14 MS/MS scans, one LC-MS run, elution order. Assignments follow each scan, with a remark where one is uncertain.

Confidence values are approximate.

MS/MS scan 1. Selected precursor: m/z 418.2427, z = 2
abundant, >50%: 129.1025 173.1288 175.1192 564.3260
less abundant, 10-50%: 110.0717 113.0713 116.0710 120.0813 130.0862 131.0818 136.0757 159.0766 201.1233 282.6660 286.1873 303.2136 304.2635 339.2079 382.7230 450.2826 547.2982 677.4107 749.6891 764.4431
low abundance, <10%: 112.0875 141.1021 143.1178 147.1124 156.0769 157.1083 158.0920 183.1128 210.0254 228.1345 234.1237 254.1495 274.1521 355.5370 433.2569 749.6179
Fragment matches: 175.1192 y1 +R; 303.2136 y2 +K; 450.2826 y3 +F; 564.3260 y4 +N; 282.6660 y4²⁺; 677.4107 y5 +L; 339.2079 y5²⁺; 764.4431 y6 +S; 382.7230 y6²⁺; 159.0766 b2 +AS; 157.1083 y1-H2O; 158.0920 y1-NH3; 286.1873 y2-NH3; 433.2569 y3-NH3; 547.2982 y4-NH3; 274.1521 y4-NH3²⁺; 254.1495 b3-H2O; 131.0818 a2; 173.1288 int SL-CO; 183.1128 int SL-H2O; 201.1233 int SL; 228.1345 int LN; 112.0875 immonium R-NH3; 120.0813 immonium F
Top candidate: ASLNFKR [confident, 99%]
Modified residues: none; Chemical formula: C37H62N12O10; Calculated monoisotopic mass: 834.4712 Da; Mass error: -0.4 ppm; Intensity explained: 72%

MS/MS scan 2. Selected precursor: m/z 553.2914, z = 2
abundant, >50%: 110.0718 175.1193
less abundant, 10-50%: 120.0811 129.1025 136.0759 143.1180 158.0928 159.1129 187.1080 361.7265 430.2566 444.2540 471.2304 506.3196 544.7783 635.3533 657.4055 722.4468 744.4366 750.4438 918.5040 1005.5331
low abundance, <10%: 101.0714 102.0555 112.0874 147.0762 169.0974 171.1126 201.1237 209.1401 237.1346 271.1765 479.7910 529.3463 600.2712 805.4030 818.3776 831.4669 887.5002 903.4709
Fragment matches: 175.1193 y1 +R; 635.3533 y5; 471.2304 b4; 600.2712 b5 +E; 818.3776 b7 +FA; 158.0928 y1-NH3; 271.1765 y2-NH3; 544.7783 precursor-NH3²⁺; 101.0714 immonium Q; 102.0555 immonium E; 112.0874 immonium R-NH3; 120.0811 immonium F
Top candidate: RAQDEFALR [confident, 99%]
Modified residues: none; Chemical formula: C47H76N16O15; Calculated monoisotopic mass: 1104.5676 Da; Mass error: +0.6 ppm; Intensity explained: 27%

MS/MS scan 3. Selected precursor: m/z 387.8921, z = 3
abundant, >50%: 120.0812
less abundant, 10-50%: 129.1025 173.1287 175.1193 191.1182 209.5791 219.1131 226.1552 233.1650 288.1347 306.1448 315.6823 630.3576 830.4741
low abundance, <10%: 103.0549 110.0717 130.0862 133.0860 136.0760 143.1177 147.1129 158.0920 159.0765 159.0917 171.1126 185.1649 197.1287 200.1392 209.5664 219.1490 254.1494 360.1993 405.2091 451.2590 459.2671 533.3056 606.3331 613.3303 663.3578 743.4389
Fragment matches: 175.1193 y1 +R; 405.2091 y3 +TE; 533.3056 y4 +K; 630.3576 y5 +P; 315.6823 y5²⁺; 743.4389 y6 +L; 830.4741 y7 +S; 451.2590 y8²⁺ +A; 158.0920 y1-NH3; 613.3303 y5-NH3; 233.1650 a2; 159.0765 int AS; 191.1182 int FA-CO; 219.1131 int FA; 226.1552 int PK; 288.1347 int FAS-H2O; 306.1448 int FAS; 120.0812 immonium F
Top candidate: IFASLPKTER [confident, 99%]
Modified residues: none; Chemical formula: C53H88N14O15; Calculated monoisotopic mass: 1160.6554 Da; Mass error: -0.8 ppm; Intensity explained: 69%
Likely interfering peptide: IGFVGAGR/2 at m/z 388.72, with 171.1126 b2; 360.1993 y4; 459.2671 y5; 606.3331 y6; 663.3578 y7

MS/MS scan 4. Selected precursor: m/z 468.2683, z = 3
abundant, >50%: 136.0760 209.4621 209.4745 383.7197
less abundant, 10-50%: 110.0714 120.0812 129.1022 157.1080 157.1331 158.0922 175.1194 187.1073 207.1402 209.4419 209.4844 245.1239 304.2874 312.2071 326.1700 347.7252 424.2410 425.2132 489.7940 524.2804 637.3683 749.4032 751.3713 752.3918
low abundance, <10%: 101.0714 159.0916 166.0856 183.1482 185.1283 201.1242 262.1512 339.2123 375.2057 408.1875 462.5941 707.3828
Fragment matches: 175.1194 y1 +R; 262.1512 y2 +S; 425.2132 y3 +Y; 524.2804 y4 +V; 637.3683 y5 +L; 752.3918 y6 +D; 157.1080 b2²⁺ +RR; 383.7197 b6²⁺; 489.7940 b8²⁺ +LV; 158.0922 y1-NH3; 245.1239 y2-NH3; 408.1875 y3-NH3; 424.2410 b3-NH3; 749.4032 b6-NH3; 375.2057 b6-NH3²⁺; 462.5941 precursor-NH3³⁺; 326.1700 int PLD; 101.0714 immonium Q; 136.0760 immonium Y
Top candidate: RRQPLDLVYSR [confident, 99%]
Modified residues: none; Chemical formula: C61H103N21O17; Calculated monoisotopic mass: 1401.7841 Da; Mass error: -0.7 ppm; Intensity explained: 48%

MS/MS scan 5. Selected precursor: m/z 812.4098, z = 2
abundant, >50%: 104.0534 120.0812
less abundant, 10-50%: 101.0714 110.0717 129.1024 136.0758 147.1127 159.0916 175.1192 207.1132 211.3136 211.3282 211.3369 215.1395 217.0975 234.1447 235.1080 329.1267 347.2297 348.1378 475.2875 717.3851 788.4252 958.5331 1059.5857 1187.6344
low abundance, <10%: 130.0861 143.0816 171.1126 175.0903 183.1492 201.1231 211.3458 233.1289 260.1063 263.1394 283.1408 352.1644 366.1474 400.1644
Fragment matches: 147.1127 y1 +K; 234.1447 y2 +S; 347.2297 y3 +L; 475.2875 y4 +Q; 717.3851 y6 +NQ; 788.4252 y7 +A; 958.5331 y9 +GL; 1059.5857 y10 +T; 1187.6344 y12 +GA; 235.1080 b2 +FS; 366.1474 b3 +M; 129.1024 y1-H2O; 130.0861 y1-NH3; 217.0975 b2-H2O; 348.1378 b3-H2O; 207.1132 a2; 171.1126 int GL; 201.1231 int LS; 260.1063 int MAG; 101.0714 immonium Q; 104.0534 immonium M; 120.0812 immonium F
Top candidate: FSMAGATGLANQQLSK [confident, 99%]
Modified residues: none; Chemical formula: C69H114N20O23S; Calculated monoisotopic mass: 1622.8086 Da; Mass error: -2.2 ppm; Intensity explained: 67%

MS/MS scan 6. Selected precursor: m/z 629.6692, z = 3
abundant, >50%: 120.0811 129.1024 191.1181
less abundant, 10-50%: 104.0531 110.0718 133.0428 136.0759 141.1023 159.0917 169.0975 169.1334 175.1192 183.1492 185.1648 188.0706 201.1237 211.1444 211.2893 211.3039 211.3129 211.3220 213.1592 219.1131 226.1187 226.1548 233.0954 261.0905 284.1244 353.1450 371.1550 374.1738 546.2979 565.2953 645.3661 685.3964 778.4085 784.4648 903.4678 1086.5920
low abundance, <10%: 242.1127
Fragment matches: 546.2979 y5; 645.3661 y6 +V; 1086.5920 y11; 778.4085 y16²⁺; 219.1131 b2 +AF; 129.1024 y1-H2O; 191.1181 a2; 284.1244 int PAD; 371.1550 int PADS; 120.0811 immonium F
Top candidate: AFLPADSVGGVDIVGREGK [fairly confident, 90%]
Modified residues: none; Chemical formula: C83H135N23O27; Calculated monoisotopic mass: 1885.9898 Da; Mass error: -2.1 ppm; Intensity explained: 43%

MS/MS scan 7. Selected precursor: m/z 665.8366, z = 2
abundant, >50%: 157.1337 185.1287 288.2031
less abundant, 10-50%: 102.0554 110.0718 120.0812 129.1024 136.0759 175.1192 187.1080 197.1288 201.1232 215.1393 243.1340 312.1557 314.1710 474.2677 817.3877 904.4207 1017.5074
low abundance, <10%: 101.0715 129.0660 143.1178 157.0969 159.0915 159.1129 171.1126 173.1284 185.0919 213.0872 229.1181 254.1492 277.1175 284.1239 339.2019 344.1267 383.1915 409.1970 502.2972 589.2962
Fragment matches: 175.1192 y1 +R; 288.2031 y2 +L; 474.2677 y4 +AD; 589.2962 y5 +D; 817.3877 y7 +PM; 409.1970 y7²⁺; 904.4207 y8 +S; 1017.5074 y9 +I; 185.1287 b2 +AL; 314.1710 b3 +E; 157.1337 a2; 157.0969 int SP-CO; 173.1284 int IS-CO; 185.0919 int SP; 201.1232 int IS; 215.1393 int LE-CO; 229.1181 int DL; 243.1340 int LE; 344.1267 int PMD; 102.0554 immonium E
Top candidate: ALEISPMDADLR [confident, 99%]
Modified residues: none; Chemical formula: C56H95N15O20S; Calculated monoisotopic mass: 1329.6599 Da; Mass error: -0.9 ppm; Intensity explained: 73%

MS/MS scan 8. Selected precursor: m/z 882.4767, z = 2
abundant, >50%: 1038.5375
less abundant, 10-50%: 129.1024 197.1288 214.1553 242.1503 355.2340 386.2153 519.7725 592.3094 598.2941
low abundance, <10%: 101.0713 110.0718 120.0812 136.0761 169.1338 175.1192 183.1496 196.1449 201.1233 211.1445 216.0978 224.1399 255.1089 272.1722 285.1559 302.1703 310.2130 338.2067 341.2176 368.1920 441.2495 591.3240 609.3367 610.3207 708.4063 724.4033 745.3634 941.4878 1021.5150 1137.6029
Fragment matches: 175.1192 y1 +R; 272.1722 y2 +P; 386.2153 y3 +N; 598.2941 y5 +PD; 745.3634 y6 +F; 941.4878 y8 +PV; 1038.5375 y9 +P; 519.7725 y9²⁺; 1137.6029 y10 +V; 242.1503 b2 +QL; 355.2340 b3 +L; 1021.5150 y9-NH3; 224.1399 b2-H2O; 338.2067 b3-NH3; 609.3367 b6-H2O; 610.3207 b6-NH3; 708.4063 b7-H2O; 101.0713 a1; 214.1553 a2; 169.1338 int VP-CO; 197.1288 int VP; 201.1233 int TV; 216.0978 int NT; 285.1559 int LGN; 441.2495 int PPVF; 120.0812 immonium F
Top candidate: QLLGNTVPPVFPDNPR [confident, 99%]
Modified residues: none; Chemical formula: C80H126N22O23; Calculated monoisotopic mass: 1762.9366 Da; Mass error: +1.3 ppm; Intensity explained: 77%

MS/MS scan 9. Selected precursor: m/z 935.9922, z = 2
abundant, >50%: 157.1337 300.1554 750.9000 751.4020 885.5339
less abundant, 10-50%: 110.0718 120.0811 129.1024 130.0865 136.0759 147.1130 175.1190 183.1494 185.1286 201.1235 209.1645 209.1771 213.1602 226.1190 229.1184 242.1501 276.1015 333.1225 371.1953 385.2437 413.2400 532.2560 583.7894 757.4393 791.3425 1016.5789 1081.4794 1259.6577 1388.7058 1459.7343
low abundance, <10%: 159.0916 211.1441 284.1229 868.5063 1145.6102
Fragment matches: 147.1130 y1 +K; 750.9000 y14²⁺; 185.1286 b2 +AI; 242.1501 b3 +G; 371.1953 b4 +E; 129.1024 y1-H2O; 130.0865 y1-NH3; 157.1337 a2; 284.1229 int GEP; 300.1554 int IGE; 333.1225 int ATC(+57.02); 751.4020 y14²⁺ isotope
Top candidate: AIGEPPIC(+57.02)LAATC(+57.02)VTAVK [tentative, 60%]; alternatively another sequence or form [tentative, 40%]

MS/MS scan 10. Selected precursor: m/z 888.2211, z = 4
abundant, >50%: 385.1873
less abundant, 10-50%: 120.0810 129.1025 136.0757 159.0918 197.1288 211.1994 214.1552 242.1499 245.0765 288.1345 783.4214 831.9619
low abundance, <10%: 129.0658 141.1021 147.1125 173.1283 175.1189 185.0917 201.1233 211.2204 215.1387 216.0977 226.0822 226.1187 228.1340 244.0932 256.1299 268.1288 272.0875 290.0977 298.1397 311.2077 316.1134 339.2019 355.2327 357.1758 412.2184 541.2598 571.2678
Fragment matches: 147.1125 y1 +K; 831.9619 y16²⁺; 242.1499 b2 +QI; 355.2327 b3 +L; 129.1025 y1-H2O; 214.1552 a2
Top candidate: QILTTTSPSLNELSSDSLPAGLSANIDAKEHLVK [tentative, 60%]; alternatively another sequence or form [tentative, 40%]

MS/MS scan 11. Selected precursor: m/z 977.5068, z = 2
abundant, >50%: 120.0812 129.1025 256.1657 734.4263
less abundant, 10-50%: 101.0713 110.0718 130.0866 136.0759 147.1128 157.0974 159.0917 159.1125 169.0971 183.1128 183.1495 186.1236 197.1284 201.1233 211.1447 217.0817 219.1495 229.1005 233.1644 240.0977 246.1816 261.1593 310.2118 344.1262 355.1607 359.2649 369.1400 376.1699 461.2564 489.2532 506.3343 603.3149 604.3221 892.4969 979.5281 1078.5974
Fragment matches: 147.1128 y1 +K; 246.1816 y2 +V; 359.2649 y3 +I; 506.3343 y4 +F; 734.4263 y6 +PM; 892.4969 y8 +GT; 979.5281 y9 +S; 1078.5974 y10 +V; 157.0974 b2 +GV; 256.1657 b3 +V; 130.0866 y1-NH3; 129.1025 a2; 217.0817 int SE; 229.1005 int PM; 233.1644 int FI-CO; 261.1593 int FI; 376.1699 int PMF; 489.2532 int PMFI; 101.0713 immonium Q; 120.0812 immonium F
Top candidate: GVVFSEEQVSGTPMFIVK [confident, 99%]
Modified residues: none; Chemical formula: C89H140N20O27S; Calculated monoisotopic mass: 1952.9918 Da; Mass error: +3.7 ppm; Intensity explained: 64%

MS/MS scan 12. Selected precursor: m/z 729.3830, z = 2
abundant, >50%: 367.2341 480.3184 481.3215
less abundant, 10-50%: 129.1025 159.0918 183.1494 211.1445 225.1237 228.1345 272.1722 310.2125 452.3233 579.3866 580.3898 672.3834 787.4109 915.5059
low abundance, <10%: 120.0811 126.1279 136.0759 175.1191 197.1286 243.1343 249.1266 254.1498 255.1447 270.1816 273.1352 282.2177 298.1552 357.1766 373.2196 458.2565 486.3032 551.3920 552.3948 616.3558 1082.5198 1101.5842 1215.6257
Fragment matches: 175.1191 y1 +R; 272.1722 y2 +P; 373.2196 y3 +T; 486.3032 y4 +I; 672.3834 y5 +W; 787.4109 y6 +D; 915.5059 y7 +K; 458.2565 y7²⁺; 1101.5842 y8 +W; 1215.6257 y9 +N; 243.1343 b2 +(+42.01)-SL; 357.1766 b3 +N; 255.1447 y2-NH3; 225.1237 b2-H2O; 159.0918 immonium W
Top candidate: (+42.01)-SLNWKDWITPR [confident, 99%]
Modified residues: acetylation on the N-terminus; Chemical formula: C68H100N18O18; Calculated monoisotopic mass: 1456.7463 Da; Mass error: +3.5 ppm; Intensity explained: 22%

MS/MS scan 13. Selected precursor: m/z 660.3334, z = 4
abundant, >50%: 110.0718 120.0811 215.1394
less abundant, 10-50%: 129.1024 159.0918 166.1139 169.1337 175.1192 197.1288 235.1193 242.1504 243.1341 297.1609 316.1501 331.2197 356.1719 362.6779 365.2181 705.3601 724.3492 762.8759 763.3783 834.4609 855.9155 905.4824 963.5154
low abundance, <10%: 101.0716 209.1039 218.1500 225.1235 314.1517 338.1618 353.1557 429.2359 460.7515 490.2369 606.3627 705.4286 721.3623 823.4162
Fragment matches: 175.1192 y1 +R; 331.2197 y2 +R; 166.1139 y2²⁺; 297.1609 y4²⁺ +FD; 460.7515 y7²⁺ +VLD; 705.3601 y11²⁺; 762.8759 y12²⁺ +D; 855.9155 y13²⁺ +W; 356.1719 b3 +FAH; 338.1618 b3-H2O; 169.1337 int PV-CO; 197.1288 int PV; 209.1039 int AH; 235.1193 int HP; 101.0716 immonium Q; 110.0718 immonium H; 120.0811 immonium F; 159.0918 immonium W; 763.3783 y12²⁺ isotope
Top candidate: FAHPVFTKWDFVQDVLDFDRR [fairly confident, 90%]
Modified residues: none; Chemical formula: C125H176N32O32; Calculated monoisotopic mass: 2637.3128 Da; Mass error: -3.2 ppm; Intensity explained: 56%
Likely interfering peptide: EIIEEVLQFAK/2 at m/z 659.87, with 218.1500 y2; 243.1341 b2; 365.2181 y3; 606.3627 y5; 705.4286 y6; 963.5154 y8

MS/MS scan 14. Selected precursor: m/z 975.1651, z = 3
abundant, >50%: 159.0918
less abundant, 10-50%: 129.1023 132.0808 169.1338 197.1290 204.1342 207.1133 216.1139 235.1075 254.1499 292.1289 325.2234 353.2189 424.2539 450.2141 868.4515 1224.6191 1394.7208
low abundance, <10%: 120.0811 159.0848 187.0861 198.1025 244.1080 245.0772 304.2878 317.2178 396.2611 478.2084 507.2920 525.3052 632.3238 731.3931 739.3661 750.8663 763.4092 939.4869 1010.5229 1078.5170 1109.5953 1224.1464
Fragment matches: 204.1342 y2 +GK; 317.2178 y3 +L; 632.3238 y6 +AED; 731.3931 y7 +V; 868.4515 y8 +H; 939.4869 y9 +A; 1010.5229 y10 +A; 1109.5953 y11 +V; 1224.6191 y12 +D; 1394.7208 y14 +GI; 235.1075 b2 +SF; 292.1289 b3 +G; 478.2084 b4 +W; 129.1023 y1-H2O; 207.1133 a2; 450.2141 a4; 169.1338 int PV-CO; 197.1290 int PV; 216.1139 int GW-CO; 244.1080 int GW; 245.0772 int DE; 254.1499 int PVG; 353.2189 int PVGV; 424.2539 int PVGVA; 525.3052 int PVGVAT; 120.0811 immonium F; 159.0918 immonium W
Top candidate: SFGWPVGVATLADEVGIDVAAHVAEDLGK [fairly confident, 90%]
Modified residues: none; Chemical formula: C132H203N33O42; Calculated monoisotopic mass: 2922.4763 Da; Mass error: -1.0 ppm; Intensity explained: 82%

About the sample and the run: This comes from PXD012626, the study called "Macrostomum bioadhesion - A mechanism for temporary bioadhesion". The sample was prepared from Macrostomum lignano. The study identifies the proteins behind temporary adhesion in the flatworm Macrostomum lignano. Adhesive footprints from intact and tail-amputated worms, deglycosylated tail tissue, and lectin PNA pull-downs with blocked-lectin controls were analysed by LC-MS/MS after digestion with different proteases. Sample details: strain: DV1. Proteins were subjected to digestion with trypsin. Fragmentation by HCD; spectra measured on Q Exactive.